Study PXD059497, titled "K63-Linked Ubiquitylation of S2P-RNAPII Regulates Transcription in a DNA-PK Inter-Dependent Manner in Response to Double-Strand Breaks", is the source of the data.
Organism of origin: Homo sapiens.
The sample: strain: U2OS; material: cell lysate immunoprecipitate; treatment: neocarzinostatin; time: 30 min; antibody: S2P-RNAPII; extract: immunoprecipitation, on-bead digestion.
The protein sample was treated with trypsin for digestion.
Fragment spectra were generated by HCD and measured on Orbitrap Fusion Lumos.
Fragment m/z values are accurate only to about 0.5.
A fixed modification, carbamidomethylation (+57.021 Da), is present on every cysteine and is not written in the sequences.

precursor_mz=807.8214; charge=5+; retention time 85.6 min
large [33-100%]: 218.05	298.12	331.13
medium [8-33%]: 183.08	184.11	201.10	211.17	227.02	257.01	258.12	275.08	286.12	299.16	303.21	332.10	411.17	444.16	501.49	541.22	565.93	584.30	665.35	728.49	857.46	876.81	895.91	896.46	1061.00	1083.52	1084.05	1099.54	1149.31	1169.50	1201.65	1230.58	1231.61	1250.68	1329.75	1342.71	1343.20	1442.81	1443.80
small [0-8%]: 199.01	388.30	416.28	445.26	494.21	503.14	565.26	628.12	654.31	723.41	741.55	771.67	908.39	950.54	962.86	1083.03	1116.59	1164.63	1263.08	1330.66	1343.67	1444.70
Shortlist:
#1 CGLLPISPEALSLGEVAYHDYHGILVDEEEKVLIQK, 0.99
Modifications: only the fixed ones
Molecular formula: C182H288N44O57S
Calculated mass: 4034.0711 Da
Mass error: -0.1 ppm
Cleavages seen: 15 of 35
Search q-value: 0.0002
Neutral mass: 4034.071 Da
Residues whose order the peaks leave open: C1-G2, S7-L13, G14-A17, H19-L25, D27-E28, K31-L33, Q35-K36
Fragment annotation: 218.05 b2; 257.01 y2-H2O; 258.12 y2-NH3; 275.08 y2; 331.13 b3; 388.30 y3; 444.16 b4; 445.26 b4 M+1; 494.21 y8 2+; 541.22 b5; 654.31 b6; 665.35 y11 2+; 723.41 b7-H2O; 728.49 y6; 857.46 y7; 1083.52 y18 2+; 1164.63 y19 2+; 1230.58 y10; 1231.61 y10 M+1; 1329.75 y11; 1330.66 y11 M+1; 1342.71 y23 2+; 1442.81 y12 or y25 2+